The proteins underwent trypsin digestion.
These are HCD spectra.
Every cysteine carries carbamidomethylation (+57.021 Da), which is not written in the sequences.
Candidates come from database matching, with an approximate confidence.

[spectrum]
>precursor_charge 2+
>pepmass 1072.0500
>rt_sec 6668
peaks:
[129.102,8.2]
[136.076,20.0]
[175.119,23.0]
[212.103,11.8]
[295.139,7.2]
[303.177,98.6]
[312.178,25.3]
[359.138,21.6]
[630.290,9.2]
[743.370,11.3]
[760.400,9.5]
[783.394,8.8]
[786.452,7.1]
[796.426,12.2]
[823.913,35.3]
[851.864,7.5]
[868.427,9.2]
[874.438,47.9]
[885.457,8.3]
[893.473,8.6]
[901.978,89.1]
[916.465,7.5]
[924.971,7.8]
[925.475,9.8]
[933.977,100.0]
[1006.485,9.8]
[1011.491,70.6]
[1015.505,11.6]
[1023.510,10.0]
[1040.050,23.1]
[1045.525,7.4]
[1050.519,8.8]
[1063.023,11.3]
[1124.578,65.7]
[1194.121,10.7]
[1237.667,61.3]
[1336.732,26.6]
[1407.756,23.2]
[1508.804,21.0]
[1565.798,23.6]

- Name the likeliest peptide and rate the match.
  LYPNM[Oxidation]TAVLLHNTQLDQR (0.99)

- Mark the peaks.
  y1	175.119
y2	303.177
y6	760.400
y7	874.438
y8	1011.491
y9	1124.578
y10	1237.667
y11	1336.732
y12	1407.756
y13	1508.804
y15(2+)	885.457
y16(2+)	933.977
y17(2+)	1015.505
y6-17	743.370
y16-64(2+)	901.978
y16-18(2+)	924.971
y16-17(2+)	925.475
parent-64(2+)	1040.050
int(PN)	212.103
int(PNM[Oxidation])	359.138
int(PNM[Oxidation]TAV)	630.290
imm(Y)	136.076